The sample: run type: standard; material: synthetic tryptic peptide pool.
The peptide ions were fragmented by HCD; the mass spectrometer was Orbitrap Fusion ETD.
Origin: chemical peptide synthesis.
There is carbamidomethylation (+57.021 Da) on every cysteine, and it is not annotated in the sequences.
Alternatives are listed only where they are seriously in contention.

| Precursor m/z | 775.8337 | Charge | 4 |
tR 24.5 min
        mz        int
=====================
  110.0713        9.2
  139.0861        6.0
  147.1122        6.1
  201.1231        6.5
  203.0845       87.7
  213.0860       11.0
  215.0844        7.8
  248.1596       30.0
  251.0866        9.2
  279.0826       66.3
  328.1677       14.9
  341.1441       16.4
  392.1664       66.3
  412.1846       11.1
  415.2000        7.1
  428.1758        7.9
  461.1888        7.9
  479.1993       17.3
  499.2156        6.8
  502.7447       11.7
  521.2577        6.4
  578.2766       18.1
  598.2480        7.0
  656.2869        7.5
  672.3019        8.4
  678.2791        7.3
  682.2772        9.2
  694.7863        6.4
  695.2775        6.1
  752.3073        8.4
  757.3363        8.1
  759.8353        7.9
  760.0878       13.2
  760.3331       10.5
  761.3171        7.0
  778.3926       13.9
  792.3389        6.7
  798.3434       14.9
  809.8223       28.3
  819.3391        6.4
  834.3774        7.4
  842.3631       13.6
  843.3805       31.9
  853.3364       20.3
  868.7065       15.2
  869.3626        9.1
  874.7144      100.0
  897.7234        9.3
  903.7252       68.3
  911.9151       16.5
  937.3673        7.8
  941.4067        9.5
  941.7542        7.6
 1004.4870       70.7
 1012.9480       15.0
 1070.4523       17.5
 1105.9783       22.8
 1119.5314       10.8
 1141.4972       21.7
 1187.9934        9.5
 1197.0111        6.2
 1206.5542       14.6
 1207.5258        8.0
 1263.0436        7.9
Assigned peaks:
* 874.7144 = y26+++
* 1004.4870 = y10
* 903.7252 = y27+++
* 279.0826 = b2
* 392.1664 = b3
* 843.3805 = y17++
* 248.1596 = y2
* 1105.9783 = y22++
* 1141.4972 = y23++
* 578.2766 = y6
* 1070.4523 = y21++
* 479.1993 = b4
* 911.9151 = y18++
* 341.1441 = PDQ internal
* 1012.9480 = y20++
* 328.1677 = b3-CH4SO
* 1206.5542 = y12
* 778.3926 = y8
* 842.3631 = y25+++
* 760.0878 = p-CH4SO++++ isotope
* 502.7447 = y10++
* 412.1846 = PDQA internal
* 213.0860 = PD internal
* 1119.5314 = y11
* 760.3331 = p-CH4SO++++ 2nd isotope
* 941.4067 = y28+++
* 110.0713 = H immonium
* 251.0866 = a2
* 672.3019 = y13++
* 759.8353 = p-CH4SO++++
* 1263.0436 = y25++
* 428.1758 = SPDQ internal
* 461.1888 = b4-H2O
* 215.0844 = b2-CH4SO
* 941.7542 = y28+++ isotope
* 834.3774 = y17-H2O++
* 415.2000 = b4-CH4SO
* 761.3171 = y23+++
* 598.2480 = PDQAAD internal
* 201.1231 = LS internal
* 819.3391 = b7
* 521.2577 = y5
* 147.1122 = y1
Shortlist: {"M(+15.99)MLSPDQAADSDHPSSAHSDPESLGGTDTK": 0.60, "MM(+15.99)LSPDQAADSDHPSSAHSDPESLGGTDTK": 0.35}
Measured neutral mass: 3099.306 Da